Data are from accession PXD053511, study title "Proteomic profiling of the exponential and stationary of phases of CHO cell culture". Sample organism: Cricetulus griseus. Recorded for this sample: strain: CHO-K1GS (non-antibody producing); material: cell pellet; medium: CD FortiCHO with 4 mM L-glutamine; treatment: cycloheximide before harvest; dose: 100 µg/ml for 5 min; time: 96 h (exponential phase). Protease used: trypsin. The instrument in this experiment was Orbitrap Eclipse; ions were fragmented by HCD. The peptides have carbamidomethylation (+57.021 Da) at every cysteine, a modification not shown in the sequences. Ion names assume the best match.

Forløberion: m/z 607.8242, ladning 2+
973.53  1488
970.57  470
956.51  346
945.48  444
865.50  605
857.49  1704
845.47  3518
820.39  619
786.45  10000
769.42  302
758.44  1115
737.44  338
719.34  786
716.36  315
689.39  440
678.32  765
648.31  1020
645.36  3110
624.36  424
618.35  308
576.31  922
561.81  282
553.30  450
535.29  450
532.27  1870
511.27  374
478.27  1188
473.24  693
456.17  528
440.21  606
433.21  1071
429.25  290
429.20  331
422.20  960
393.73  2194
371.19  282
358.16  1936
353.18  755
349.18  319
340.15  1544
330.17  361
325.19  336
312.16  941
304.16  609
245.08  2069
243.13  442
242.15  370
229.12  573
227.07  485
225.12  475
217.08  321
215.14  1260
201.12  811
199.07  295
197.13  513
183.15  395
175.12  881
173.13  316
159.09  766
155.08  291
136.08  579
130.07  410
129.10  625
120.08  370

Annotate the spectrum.
y1 at 175.12 | y3 at 349.18 | y5 at 576.31 | y6 at 689.39 | y7 at 786.45 | y7^2+ at 393.73 | y8 at 857.49 | y8^2+ at 429.25 | y9 at 970.57 | b2 at 245.08 | b3 at 358.16 | b4 at 429.20 | y7-NH3 at 769.42 | b2-H2O at 227.07 | b3-H2O at 340.15 | a2 at 217.08 | a3 at 330.17 | LS-CO internal at 173.13 | LS internal at 201.12 | DL internal at 229.12 | PLN internal at 325.19

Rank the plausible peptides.
EDLAPLNLSSR
Certainty: confident

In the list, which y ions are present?
y1, y3, y5, y6, y7, y8 and y9.

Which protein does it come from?
Protein Wiz (Wiz, A0A9J7G5M5), residues 1438 to 1448; the same sequence is also encoded elsewhere (other genes: 1).